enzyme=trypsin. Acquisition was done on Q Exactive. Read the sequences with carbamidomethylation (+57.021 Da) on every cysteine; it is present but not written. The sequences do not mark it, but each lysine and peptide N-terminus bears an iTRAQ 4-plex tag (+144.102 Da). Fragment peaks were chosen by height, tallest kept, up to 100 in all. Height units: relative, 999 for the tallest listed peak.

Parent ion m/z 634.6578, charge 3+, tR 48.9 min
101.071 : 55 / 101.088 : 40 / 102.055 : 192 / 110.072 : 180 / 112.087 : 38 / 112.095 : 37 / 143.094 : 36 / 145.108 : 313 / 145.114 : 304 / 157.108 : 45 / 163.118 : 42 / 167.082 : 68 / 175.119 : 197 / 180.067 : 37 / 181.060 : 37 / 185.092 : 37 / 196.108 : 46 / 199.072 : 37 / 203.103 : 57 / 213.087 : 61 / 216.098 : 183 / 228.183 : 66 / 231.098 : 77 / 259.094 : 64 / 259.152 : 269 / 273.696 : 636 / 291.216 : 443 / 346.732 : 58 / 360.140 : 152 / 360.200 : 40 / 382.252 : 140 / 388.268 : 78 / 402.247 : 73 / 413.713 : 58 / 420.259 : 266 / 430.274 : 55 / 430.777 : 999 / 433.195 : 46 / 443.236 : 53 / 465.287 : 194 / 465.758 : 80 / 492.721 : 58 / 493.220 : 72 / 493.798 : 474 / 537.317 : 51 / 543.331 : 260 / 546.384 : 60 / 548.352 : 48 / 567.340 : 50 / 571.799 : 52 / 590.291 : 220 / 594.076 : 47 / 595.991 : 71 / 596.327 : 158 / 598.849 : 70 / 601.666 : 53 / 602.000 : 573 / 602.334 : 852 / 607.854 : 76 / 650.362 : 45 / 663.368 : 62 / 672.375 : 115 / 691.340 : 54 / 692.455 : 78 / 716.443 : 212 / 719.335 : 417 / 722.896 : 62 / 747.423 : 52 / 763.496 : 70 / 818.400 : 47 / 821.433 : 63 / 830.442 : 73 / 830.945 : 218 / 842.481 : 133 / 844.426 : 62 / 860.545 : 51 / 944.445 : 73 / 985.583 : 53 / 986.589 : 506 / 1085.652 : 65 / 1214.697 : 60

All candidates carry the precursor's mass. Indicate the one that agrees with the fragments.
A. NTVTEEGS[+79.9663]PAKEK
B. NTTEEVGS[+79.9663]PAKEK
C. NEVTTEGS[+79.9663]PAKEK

Option B. The b and y ions that match come to 11 for A, 13 for B and 10 for C.

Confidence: 99%
Peak identities:
m/z 102.06: immonium E
m/z 145.11: whole tag
m/z 185.09: TT-18 internal
m/z 203.10: TT internal
m/z 213.09: TE-18 internal
m/z 231.10: TE internal
m/z 259.09: EE internal
m/z 259.15: b1
m/z 291.22: y1
m/z 346.73: y3^2
m/z 360.14: TEE internal
m/z 360.20: b2
m/z 382.25: y4^2
m/z 402.25: y2-18
m/z 420.26: y2
m/z 430.78: y5^2
m/z 443.24: b3-18
m/z 465.29: y6-98^2
m/z 493.80: y7-98^2
m/z 543.33: y8-98^2
m/z 590.29: b4
m/z 602.00: precursor-98^3
m/z 602.33: precursor-98^3 isotope
m/z 607.85: y9-98^2
m/z 672.38: y10-98^2
m/z 691.34: a5
m/z 692.46: y3
m/z 719.34: b5
m/z 722.90: y11-98^2
m/z 763.50: y4
m/z 818.40: b6
m/z 860.55: y5
m/z 944.45: b8-98
m/z 986.59: y7-98
m/z 1085.65: y8-98
m/z 1214.70: y9-98